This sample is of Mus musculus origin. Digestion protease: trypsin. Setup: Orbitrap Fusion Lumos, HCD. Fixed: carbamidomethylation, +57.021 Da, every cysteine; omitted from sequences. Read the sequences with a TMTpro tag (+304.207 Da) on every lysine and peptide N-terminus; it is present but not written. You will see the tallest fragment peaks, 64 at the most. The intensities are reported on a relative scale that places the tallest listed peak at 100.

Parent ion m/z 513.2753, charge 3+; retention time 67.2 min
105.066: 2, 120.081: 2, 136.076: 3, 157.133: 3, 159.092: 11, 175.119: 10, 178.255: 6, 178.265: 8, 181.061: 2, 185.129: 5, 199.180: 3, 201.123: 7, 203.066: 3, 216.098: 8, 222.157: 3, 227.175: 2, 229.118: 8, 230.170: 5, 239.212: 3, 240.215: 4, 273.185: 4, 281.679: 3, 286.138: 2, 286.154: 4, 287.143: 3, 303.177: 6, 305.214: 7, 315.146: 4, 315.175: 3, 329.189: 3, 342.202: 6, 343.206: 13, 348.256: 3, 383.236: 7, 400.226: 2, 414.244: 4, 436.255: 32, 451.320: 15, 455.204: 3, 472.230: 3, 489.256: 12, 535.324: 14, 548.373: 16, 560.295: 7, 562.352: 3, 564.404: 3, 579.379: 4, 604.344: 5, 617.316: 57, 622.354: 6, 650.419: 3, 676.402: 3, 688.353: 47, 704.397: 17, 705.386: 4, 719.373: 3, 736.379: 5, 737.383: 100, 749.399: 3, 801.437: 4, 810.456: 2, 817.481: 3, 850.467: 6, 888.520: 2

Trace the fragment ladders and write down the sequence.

Charge 3+ and m/z 513.2753 put the neutral mass of the precursor at 1536.804 Da.

y series | from C-terminus | start H2O + H+ (19.018):
y1 175.119: +156.101 = R
y2 303.177: +128.058 = Q
y3 489.256: +186.079 = W
y4 560.295: +71.039 = A
y5 617.316: +57.021 = G
y6 688.353: +71.037 = A
y7 801.437: +113.084 = L/I
MH+ exceeds the last y ion by 736.37, corresponding to an unread stretch

The b ions, taken from the N-terminus, build up from a proton (1.007):
b1 436.255: +435.248 = M with the terminal +304.21
b2 535.324: +99.069 = V
b3 622.354: +87.030 = S
b4 737.383: +115.029 = D
b5 850.467: +113.084 = L/I

The assignment is MVSDIAGAWQR, and calculation gives its mass as 1536.804 Da. The masses do not tell L from I, so that choice is not read from the ladders.

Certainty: confident
Peak assignments: 737.38 is b4 | 617.32 is y5 | 688.35 is y6 | 436.26 is b1 | 535.32 is b2 | 489.26 is y3 | 159.09 is Imm-W | 175.12 is y1 | 229.12 is internal DI | 305.21 is whole tag | 201.12 is internal DI-CO | 560.30 is y4 | 850.47 is b5 | 303.18 is y2 | 622.35 is b3 | 604.34 is b3-H2O | 185.13 is internal IA | 286.15 is y2-NH3 | 315.15 is internal WQ | 801.44 is y7 | 203.07 is internal SD | 719.37 is b4-H2O | 157.13 is internal IA-CO | 472.23 is y3-NH3